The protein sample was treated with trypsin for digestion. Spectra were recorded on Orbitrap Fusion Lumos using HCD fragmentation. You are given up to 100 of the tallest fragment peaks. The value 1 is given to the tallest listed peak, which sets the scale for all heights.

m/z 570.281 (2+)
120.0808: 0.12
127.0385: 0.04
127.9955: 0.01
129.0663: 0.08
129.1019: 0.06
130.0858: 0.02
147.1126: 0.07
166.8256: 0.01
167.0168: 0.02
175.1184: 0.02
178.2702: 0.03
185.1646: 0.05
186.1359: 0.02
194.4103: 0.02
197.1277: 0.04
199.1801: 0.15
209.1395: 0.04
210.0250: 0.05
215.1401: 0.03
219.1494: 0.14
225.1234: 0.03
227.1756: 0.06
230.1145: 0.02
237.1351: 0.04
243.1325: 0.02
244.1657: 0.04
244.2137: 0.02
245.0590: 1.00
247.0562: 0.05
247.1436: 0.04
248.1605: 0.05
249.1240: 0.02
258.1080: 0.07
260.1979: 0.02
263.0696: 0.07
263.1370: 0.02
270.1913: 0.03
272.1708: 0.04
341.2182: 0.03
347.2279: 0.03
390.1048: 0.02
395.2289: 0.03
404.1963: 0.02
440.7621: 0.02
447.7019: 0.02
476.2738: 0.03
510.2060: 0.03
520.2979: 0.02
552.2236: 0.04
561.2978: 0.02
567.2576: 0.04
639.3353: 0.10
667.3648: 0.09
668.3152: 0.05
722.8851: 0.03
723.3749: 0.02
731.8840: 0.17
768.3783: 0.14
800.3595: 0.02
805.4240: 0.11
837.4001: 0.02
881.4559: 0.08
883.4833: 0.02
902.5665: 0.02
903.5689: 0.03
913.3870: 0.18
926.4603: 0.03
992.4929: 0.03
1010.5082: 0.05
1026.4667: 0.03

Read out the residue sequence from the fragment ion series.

The precursor at m/z 570.281 with charge 2+ has a neutral mass of 1138.547 Da.

y ions: C-terminus first, starting mass water plus a proton (19.018):
y1 147.1126: +128.0948 = K
y2 244.1657: +97.0531 = P
y3 404.1963: +160.0306 = C(+57.02)
y4 567.2576: +163.0613 = Y
y? 913.3870: +346.1294 = a gap that may be C(+57.02) + W (this step gives no order)
y? 1026.4667: +113.0797 = L/I
Gap from the last y ion to MH+: 113.09 = L/I

b ladder, starting at 1.007 for a proton, read from the N-terminus:
b2 227.1756: +226.1683 = maybe L/I + L/I
b3 341.2182: +114.0426 = N

The complement of y 567.2576 lies 232.09 from b 341.2182: a gap that may be M + T (this step gives no order)

That gives LLN[232.09 Da]YC[+57.0215]PK; these steps do not settle the rest. L is written for L/I.

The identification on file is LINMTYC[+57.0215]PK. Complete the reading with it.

- MT: calculated 232.088, observed 232.09
Total: 1138.551 Da calculated, 1138.547 Da from the precursor.

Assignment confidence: secure
Peak assignments:
mz,ion
147.1126,y1
244.1657,y2
404.1963,y3
567.2576,y4
913.3870,y7
1026.4667,y8
227.1756,b2
341.2182,b3
129.1019,y1-18
130.0858,y1-17
199.1801,a2
Another precursor seems to contribute: GAELEYESLK [z=2] - b2 129.0663, b3 258.1080, y2 260.1979, y3 347.2279, y4 476.2738, y5 639.3353, y6 768.3783, y7 881.4559, y8 1010.5082